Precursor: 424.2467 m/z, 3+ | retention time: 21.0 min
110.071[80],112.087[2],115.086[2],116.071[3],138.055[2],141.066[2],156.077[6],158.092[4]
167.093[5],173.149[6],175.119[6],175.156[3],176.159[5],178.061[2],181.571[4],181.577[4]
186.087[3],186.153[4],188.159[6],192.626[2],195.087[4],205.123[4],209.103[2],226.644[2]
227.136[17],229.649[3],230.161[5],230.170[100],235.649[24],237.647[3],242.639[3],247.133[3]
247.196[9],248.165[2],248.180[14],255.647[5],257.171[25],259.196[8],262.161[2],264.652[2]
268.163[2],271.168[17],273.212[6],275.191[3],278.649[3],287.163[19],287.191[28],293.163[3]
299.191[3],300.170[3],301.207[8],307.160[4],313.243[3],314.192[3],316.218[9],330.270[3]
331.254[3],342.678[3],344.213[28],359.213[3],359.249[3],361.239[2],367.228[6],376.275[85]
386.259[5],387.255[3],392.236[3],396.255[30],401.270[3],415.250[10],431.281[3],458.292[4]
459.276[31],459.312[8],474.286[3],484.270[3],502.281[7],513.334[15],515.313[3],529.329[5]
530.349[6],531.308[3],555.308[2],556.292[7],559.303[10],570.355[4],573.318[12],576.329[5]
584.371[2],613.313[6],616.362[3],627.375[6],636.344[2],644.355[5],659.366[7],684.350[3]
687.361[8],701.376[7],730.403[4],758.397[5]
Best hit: (+229.16)-ANSGQAHK(+229.16) (high)
PTMs: a TMT 6/10/11-plex tag on the N-terminus and a TMT 6/10/11-plex tag on K8 | Formula: C48[13C]8H93N15[15N]2O16 | Theoretical neutral mass: 1269.7195 Da | Error: -1.0 ppm | Bonds covered: 7 of 7 | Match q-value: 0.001 | Protein's organism: Mus musculus | Observed mass: 1269.718 Da
Annotated peaks: 376.28 [y1] | 513.33 [y2] | 257.17 [y2++] | 584.37 [y3] | 301.21 [b1] | 415.25 [b2] | 502.28 [b3] | 559.30 [b4] | 687.36 [b5] | 758.40 [b6] | 359.25 [y1-NH3] | 484.27 [b3-H2O] | 273.21 [a1] | 387.26 [a2] | 474.29 [a3] | 531.31 [a4] | 659.37 [a5] | 730.40 [a6] | 110.07 [Imm-H] | 230.17 [whole tag]

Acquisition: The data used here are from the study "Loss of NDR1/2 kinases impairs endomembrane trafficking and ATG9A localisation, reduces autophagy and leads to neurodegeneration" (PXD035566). Sample from Mus musculus. Sample details: strain: C57BL/6J background; material: hippocampus; time: postnatal day 20; extract: total proteome (phospho-enrichment flow-through), high-pH reversed-phase fraction; tmt mix: 5 control and 5 Ndr1/2 double knockout hippocampi; fraction: high-pH fraction 4. Enzymatic digestion was performed using trypsin. How were the spectra acquired? On Orbitrap Eclipse, using HCD.